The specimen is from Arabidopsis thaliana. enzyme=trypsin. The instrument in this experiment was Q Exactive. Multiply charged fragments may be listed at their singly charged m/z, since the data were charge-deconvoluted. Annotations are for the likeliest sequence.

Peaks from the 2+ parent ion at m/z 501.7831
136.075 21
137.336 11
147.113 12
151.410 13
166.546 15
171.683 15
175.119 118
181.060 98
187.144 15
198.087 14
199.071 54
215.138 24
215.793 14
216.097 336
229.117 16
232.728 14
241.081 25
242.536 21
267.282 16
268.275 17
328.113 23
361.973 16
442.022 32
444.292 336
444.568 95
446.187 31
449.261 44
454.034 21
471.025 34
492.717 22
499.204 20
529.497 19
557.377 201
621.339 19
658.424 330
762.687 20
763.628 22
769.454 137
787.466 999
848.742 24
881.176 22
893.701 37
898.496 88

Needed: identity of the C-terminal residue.
That is arginine (R).

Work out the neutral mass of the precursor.
1001.552 Da, from (m/z − 1.00728) × 2.

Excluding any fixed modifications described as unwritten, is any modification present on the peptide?
None.

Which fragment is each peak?
y1 +R 175.119
y4 +GLV 444.292
y5 +L 557.377
y6 +T 658.424
y7 +E 787.466
b2 +SQ 216.097
b4 +ET 446.187
y7-H2O 769.454
y8-NH3 898.496
y8-H2O++ 449.261
b2-H2O 198.087
b2-NH3 199.071
b3-NH3 328.113
int. TL-CO 187.144
int. TL 215.138

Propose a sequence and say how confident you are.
{"SQETLGLVR": "very high"}

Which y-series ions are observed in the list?
y1, y4, y5, y6 and y7.

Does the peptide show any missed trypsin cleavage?
Zero.

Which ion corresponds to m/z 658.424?
That peak, m/z 658.424, is y6: the last 6 residues (TLGLVR), charge 1+.